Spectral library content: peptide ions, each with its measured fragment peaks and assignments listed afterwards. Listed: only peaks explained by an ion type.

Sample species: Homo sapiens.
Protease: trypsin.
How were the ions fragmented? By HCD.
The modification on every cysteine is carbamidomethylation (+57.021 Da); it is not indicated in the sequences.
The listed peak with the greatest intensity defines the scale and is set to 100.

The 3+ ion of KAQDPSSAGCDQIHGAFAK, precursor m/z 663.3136
101.071 : 10 <immonium Q>; 101.108 : 5 <a1>; 110.071 : 17 <immonium H>; 129.102 : 100 <y1-H2O>; 130.086 : 19 <y1-NH3>; 133.043 : 10 <immonium C(cam)>; 147.112 : 31 <y1>; 185.091 : 6 <internal PS>; 200.102 : 5 <internal AQ>; 200.139 : 10 <b2>
216.097 : 8 <internal SAG>; 218.149 : 14 <y2>; 244.092 : 9 <internal QD>; 310.187 : 5 <b3-H2O>; 315.130 : 5 <internal AQD>; 315.671 : 14 <y6++>; 328.197 : 9 <b3>; 365.218 : 8 <y3>; 427.728 : 6 <y8-NH3++>; 443.224 : 33 <b4>
493.276 : 23 <y5>; 573.773 : 4 <y10++>; 602.280 : 7 <y11++>; 627.305 : 5 <b6>; 630.335 : 31 <y6>; 657.310 : 6 <prec-H2O+++>; 657.639 : 12 <prec-NH3+++>; 696.328 : 4 <b7-H2O>; 743.416 : 7 <y7>; 773.357 : 27 <y15++>
773.859 : 29 <y15++ iso1>; 776.844 : 5 <b15++>; 785.378 : 8 <b8>; 812.359 : 9 <b16++>; 830.870 : 8 <y16++>; 842.400 : 7 <b9>; 885.892 : 8 <b17++>; 921.417 : 5 <b18++>; 930.420 : 5 <y18++>; 930.919 : 7 <y18++ iso1>
986.497 : 6 <y9>; 1117.454 : 6 <b11>; 1203.559 : 7 <y11>; 1245.513 : 7 <b12>
Match confidence: 99%